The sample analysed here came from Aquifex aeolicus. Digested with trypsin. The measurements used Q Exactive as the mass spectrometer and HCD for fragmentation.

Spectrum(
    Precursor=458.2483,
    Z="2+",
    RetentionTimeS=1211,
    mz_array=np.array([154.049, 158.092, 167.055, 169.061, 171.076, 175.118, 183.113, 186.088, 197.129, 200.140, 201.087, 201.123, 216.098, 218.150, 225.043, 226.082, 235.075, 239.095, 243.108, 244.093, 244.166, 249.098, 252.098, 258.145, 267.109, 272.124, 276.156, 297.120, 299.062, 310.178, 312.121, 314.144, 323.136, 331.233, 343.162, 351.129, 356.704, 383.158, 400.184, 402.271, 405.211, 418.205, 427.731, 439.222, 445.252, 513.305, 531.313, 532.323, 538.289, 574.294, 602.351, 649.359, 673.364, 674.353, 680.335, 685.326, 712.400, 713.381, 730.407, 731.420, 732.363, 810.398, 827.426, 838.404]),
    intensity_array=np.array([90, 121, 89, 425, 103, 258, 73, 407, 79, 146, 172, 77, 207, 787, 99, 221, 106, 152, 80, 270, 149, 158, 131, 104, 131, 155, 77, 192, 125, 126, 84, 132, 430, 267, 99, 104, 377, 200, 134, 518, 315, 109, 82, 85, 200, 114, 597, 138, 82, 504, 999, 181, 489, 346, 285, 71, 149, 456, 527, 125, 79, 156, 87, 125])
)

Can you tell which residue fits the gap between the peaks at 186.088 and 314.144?
Subtraction gives 128.056, which matches the residue mass of glutamine (Q) (128.059).

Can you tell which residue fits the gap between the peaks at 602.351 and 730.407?
They sit 128.056 apart, and that matches glutamine (Q) (residue mass 128.059).

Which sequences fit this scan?
ANQAEAIAK
Assignment confidence: firm
Runners-up: n/a

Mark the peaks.
602.351 (y6), 218.150 (y2), 531.313 (y5), 730.407 (y7), 402.271 (y4), 713.381 (y7-17), 169.061 (b2-17), 186.088 (b2), 356.704 (y7-18^2+), 680.335 (b7-18), 331.233 (y3), 297.120 (b3-17), 201.087 (internal AE), 272.124 (internal AEA), 712.400 (y7-18), 200.140 (y2-18), 400.184 (internal QAEA), 314.144 (b3), 158.092 (a2), 513.305 (y5-18), 827.426 (y8-17), 243.108 (internal NQ), 201.123 (y2-17)

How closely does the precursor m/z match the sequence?
Theory gives m/z 458.2483; the error is then -0.1 ppm.

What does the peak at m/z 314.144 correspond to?
What appears at m/z 314.144 is b3, namely the first 3 residues (ANQ), charge 1+.

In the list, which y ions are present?
y2, y3, y4, y5, y6 and y7.